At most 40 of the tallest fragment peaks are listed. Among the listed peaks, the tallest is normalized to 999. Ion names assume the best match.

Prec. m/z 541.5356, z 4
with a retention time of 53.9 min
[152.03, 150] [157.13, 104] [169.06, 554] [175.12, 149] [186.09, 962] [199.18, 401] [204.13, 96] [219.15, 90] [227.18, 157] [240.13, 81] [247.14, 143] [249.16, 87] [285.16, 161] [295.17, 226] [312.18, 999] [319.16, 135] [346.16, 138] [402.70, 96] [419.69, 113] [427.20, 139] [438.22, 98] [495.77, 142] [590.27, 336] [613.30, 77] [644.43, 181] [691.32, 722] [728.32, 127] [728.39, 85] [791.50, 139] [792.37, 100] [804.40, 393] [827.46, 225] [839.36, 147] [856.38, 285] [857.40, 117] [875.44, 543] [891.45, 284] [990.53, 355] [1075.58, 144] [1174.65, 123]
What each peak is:
- 169.06: b2-NH3
- 175.12: y1
- 186.09: b2
- 285.16: b3
- 312.18: y2
- 346.16: y5(2+)
- 402.70: y6(2+)
- 427.20: y3
- 438.22: y7(2+)
- 590.27: y4
- 691.32: y5
- 804.40: y6
- 875.44: y7
Top hit: GQVVIRPMMYIALTYDHR
Match confidence: firm, 99%
Mods: none
Molecular formula: C97H155N27O25S2
Error: +0.2 ppm
Protein match: Dihydrolipoyllysine-residue succinyltransferase component of 2-oxoglutarate dehydrogenase complex, mitochondrial (PSYICH_LOCUS15619, A0A9P0DBL7)
Location: 434-451
Taxon: Psylliodes chrysocephalus

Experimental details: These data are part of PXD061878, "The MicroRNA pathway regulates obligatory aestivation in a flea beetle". The sample comes from Psylliodes chrysocephalus. Digestion of the proteins employed trypsin. Instrument: Q Exactive, HCD.